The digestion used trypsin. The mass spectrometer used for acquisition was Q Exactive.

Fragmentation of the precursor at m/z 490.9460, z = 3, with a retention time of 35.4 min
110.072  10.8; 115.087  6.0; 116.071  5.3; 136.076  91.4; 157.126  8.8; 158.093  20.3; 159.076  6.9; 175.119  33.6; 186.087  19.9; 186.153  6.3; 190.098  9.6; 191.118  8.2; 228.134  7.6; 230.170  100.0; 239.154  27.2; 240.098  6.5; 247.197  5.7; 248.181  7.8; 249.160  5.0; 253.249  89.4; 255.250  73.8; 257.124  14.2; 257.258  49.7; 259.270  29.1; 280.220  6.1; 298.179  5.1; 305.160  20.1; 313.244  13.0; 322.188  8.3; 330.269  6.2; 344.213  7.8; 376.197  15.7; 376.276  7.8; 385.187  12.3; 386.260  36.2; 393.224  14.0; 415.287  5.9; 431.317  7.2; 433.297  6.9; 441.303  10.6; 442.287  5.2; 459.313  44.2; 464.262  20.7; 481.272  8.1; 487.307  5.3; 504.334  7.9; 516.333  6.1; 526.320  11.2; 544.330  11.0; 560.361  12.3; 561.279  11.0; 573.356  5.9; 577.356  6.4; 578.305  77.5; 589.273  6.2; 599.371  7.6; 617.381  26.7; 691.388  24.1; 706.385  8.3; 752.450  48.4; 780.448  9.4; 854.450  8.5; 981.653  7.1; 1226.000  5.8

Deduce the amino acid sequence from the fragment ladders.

Precursor at m/z 490.9460 and 3+, hence neutral mass 1469.816 Da.

With water plus a proton (19.018) as the starting point, the y ladder from the C-terminus reads:
y1 175.119: +156.101 = R
y2 322.188: +147.069 = F
y3 393.224: +71.036 = A
y4 464.262: +71.038 = A
y5 578.305: +114.043 = N
y6 691.388: +113.083 = L/I
y7 854.450: +163.062 = Y
What remains between the final y ion and the whole peptide (MH+)? 616.37 = residues not identified by this step

The b-ion series, read from the N-terminus, with a start of 1.007 (one proton):
b2 459.313: +458.306 = a gap that fits K(+229.16) + T (order open)
b3 560.361: +101.048 = T
b4 617.381: +57.020 = G
b5 780.448: +163.067 = Y

From these steps alone: (458.306 Da)TGYLNAAFR. Any L could be I.

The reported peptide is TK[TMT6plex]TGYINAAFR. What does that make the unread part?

- TK[TMT6plex]: calculated 458.306, observed 458.306
The peptide's calculated mass is 1469.819 Da.

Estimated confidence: 99%
Assigned peaks:
whole tag: 230.170
Imm-Y: 136.076
y5: 578.305
a5: 752.450
b2: 459.313
y1: 175.119
b4: 617.381
y6: 691.388
y4: 464.262
y1-NH3: 158.093
y2-NH3: 305.160
y3-NH3: 376.197
int. NAA: 257.124
y3: 393.224
b3: 560.361
y5-NH3: 561.279
b2-H2O: 441.303
b5: 780.448
y7: 854.450
y2: 322.188
b4-H2O: 599.371
a2: 431.317
int. K[TMT6plex]TG: 516.333
b2-NH3: 442.287